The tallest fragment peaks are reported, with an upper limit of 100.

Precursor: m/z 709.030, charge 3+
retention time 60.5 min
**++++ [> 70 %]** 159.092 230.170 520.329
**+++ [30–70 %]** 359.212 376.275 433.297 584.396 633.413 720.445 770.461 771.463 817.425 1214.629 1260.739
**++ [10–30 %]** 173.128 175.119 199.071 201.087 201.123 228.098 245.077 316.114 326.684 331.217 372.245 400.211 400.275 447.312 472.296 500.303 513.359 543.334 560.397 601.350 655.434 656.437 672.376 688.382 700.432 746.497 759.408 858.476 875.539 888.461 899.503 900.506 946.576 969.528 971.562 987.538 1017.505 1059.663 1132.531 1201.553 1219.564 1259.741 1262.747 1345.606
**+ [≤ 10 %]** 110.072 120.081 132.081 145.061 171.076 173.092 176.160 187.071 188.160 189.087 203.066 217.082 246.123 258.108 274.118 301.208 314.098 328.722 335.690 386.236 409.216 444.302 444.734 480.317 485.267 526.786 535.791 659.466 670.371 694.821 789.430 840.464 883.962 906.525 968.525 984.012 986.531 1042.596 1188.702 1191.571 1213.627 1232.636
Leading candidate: [TMT6plex]-AAQTSEAEDSWSLSGK[TMT6plex]
Probability correct: 0.99
PTMs: a TMT 6/10/11-plex tag on the N-terminus and a TMT 6/10/11-plex tag on K16
Calculated monoisotopic mass: 2124.0741 Da
Intensity explained: 42%
Bond coverage: 15 of 15
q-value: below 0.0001
Measured neutral mass: 2124.068 Da
Order not fixed by the main ion series: none
Fragment ions: {"159.092": "immonium W", "230.170": "whole tag", "301.208": "b1", "316.114": "internal AED", "372.245": "b2", "376.275": "y1", "433.297": "y2", "500.303": "b3", "520.329": "y3", "601.350": "b4", "633.413": "y4", "670.371": "b5-H2O", "688.382": "b5", "720.445": "y5", "789.430": "a6", "817.425": "b6", "888.461": "b7", "906.525": "y6", "1017.505": "b8", "1132.531": "b9", "1191.571": "a10", "1201.553": "b10-H2O", "1219.564": "b10"}
Another precursor seems to contribute: [TMT6plex]-ELAESVIAK[TMT6plex] (2+, m/z 709.43): y2 447.312, b2 472.296, b3 543.334, y3 560.397, y4 659.466, b4 672.376, y5 746.497, b5 759.408, b6 858.476, y6 875.539, y7 946.576, b7 971.562, b8 1042.596, y8 1059.663

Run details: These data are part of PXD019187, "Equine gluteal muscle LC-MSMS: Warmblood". Species of origin: Equus caballus. Snap-frozen gluteal muscle in RIPA buffer; FASP trypsin digest; C18 desalting; TMT10 labelling, pooled; OFFGEL fractionation into 12 fractions; EASY-nLC 1200 C18 nano-LC; Q Exactive HF-X, top 20 HCD. Sample conditions: strain: Warmblood; material: gluteus medius muscle; mixed groups: myofibrillar myopathy and control horses in one TMT10 set; extract: RIPA buffer protein extract, tryptic peptides. Digestion: trypsin.